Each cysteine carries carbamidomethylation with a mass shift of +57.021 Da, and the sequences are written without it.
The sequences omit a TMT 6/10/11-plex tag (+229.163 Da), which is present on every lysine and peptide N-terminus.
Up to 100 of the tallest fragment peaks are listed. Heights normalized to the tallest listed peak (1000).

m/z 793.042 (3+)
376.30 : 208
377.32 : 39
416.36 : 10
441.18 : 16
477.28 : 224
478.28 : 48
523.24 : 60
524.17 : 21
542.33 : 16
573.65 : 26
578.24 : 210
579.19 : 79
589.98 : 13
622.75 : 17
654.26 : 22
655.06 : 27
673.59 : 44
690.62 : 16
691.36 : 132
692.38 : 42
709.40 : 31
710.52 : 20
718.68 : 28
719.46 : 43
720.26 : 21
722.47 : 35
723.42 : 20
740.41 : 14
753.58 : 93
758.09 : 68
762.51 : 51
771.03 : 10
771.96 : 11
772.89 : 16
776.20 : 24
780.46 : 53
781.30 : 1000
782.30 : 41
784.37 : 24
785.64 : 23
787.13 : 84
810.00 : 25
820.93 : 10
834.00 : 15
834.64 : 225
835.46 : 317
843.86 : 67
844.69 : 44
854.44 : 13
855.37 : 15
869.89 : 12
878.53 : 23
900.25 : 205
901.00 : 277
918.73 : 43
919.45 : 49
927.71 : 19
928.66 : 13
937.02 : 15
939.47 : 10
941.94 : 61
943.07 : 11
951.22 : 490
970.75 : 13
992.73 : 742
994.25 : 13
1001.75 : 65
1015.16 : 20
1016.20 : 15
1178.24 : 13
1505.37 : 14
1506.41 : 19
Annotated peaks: {"376.30": "y1", "377.32": "y1 M+1", "477.28": "y2", "478.28": "y2 M+1", "578.24": "y3", "579.19": "y3 M+1", "654.26": "b8(2+)", "691.36": "y4", "692.38": "y4 M+1", "718.68": "b9(2+)", "753.58": "b10-18(2+)", "762.51": "b10(2+)", "787.13": "precursor-18(3+)", "843.86": "b11(2+)", "878.53": "y12(2+)", "900.25": "b12(2+)", "941.94": "b13-18(2+)", "951.22": "b13(2+)", "992.73": "b14-18(2+)"}
Proposed peptides:
* DYNDDYYEESYLTTK (firm)
PTMs: only the fixed ones
Elemental formula: C101[13C]8H155N19[15N]2O38
Theoretical neutral mass: 2376.1051 Da
Share of listed intensity explained: 49%
Backbone bonds with an ion: 8 of 14
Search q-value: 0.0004
Source protein: Emerin (Emd, O08579)
Location: 90-104
Taxon: Mus musculus
Measured neutral mass: 2376.104 Da

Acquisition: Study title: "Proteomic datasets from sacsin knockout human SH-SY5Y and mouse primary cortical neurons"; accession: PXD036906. The sample material stems from Mus musculus. Protease: trypsin. Method used for fragmentation: CID. Low-resolution MS/MS; allow 0.5 m/z on fragment masses.